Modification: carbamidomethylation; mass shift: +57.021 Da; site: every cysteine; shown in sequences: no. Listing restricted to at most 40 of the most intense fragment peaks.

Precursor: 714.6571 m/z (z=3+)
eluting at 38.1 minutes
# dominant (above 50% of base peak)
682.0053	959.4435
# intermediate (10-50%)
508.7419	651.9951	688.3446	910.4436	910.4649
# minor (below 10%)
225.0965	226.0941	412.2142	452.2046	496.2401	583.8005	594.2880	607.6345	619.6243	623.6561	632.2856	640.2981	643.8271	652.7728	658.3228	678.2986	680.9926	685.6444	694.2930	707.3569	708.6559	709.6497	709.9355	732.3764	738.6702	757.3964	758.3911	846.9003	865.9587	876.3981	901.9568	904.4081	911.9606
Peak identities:
682.0053 precursor-H3PO4³⁺
959.4435 y16²⁺
508.7419 b9²⁺
708.6559 precursor-H2O³⁺
632.2856 y10²⁺
225.0965 b2
707.3569 b13²⁺
Peptide call: SHPEVSIEHLGQVVQCS(+79.97)R, probability 60%; or something unlisted, probability 40%
Observed mass: 2140.949 Da

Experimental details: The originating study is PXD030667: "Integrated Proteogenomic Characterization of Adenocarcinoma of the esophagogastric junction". Source species: Homo sapiens. Digestion enzyme: trypsin. Tandem mass spectra were obtained on autoflex.